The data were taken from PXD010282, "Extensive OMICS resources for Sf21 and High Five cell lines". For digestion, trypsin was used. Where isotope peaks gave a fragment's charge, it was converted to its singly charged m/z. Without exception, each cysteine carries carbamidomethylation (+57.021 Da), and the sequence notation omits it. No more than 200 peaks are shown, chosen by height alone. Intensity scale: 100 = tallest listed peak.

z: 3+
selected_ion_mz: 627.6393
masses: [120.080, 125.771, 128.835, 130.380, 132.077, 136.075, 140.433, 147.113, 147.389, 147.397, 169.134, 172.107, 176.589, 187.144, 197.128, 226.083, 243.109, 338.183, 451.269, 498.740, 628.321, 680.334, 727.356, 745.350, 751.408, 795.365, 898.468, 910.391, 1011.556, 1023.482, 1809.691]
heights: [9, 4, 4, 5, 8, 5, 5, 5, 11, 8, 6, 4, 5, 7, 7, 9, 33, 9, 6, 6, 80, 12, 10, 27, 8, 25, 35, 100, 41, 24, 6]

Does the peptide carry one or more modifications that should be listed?
None to report.

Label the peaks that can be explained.
- immonium F, 120.080
- immonium Y, 136.075
- a2, 169.134
- b2, 197.128
- y2, 338.183
- y3, 451.269
- y5, 680.334
- b8, 745.350
- y6, 795.365
- y7, 910.391
- y8, 1023.482

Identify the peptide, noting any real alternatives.
PVEGFSAGLIDDNDIYR
Match confidence: very strong, 99%

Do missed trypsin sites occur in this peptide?
Count: 0.